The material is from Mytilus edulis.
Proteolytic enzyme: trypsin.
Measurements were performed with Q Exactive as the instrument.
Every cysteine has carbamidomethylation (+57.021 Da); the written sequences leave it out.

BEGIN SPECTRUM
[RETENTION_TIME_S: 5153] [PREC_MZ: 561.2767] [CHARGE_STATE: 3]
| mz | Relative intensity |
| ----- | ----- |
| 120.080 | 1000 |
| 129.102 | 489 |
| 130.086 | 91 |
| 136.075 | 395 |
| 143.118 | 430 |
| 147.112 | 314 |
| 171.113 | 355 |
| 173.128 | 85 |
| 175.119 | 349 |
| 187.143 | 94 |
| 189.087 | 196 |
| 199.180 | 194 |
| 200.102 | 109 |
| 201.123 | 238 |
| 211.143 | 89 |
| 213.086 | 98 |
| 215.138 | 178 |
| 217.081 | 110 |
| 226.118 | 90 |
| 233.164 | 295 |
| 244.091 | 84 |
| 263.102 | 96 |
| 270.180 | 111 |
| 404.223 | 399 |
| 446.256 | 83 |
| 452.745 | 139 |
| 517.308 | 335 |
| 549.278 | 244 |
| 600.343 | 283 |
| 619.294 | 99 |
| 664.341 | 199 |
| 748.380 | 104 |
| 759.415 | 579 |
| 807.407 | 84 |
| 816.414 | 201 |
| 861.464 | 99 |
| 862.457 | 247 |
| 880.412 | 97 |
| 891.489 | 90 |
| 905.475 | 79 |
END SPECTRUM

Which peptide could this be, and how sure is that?
AVVAQFDASEM[+15.9949]ITQR - 99%

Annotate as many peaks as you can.
| m/z | ion |
|---|---|
| 175.119 | y1 |
| 404.223 | y3 |
| 517.308 | y4 |
| 664.341 | y5 |
| 880.412 | y7 |
| 171.113 | b2 |
| 270.180 | b3 |
| 600.343 | y5-CH4SO |
| 816.414 | y7-CH4SO |
| 143.118 | a2 |
| 120.080 | immonium F |

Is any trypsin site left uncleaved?
Zero.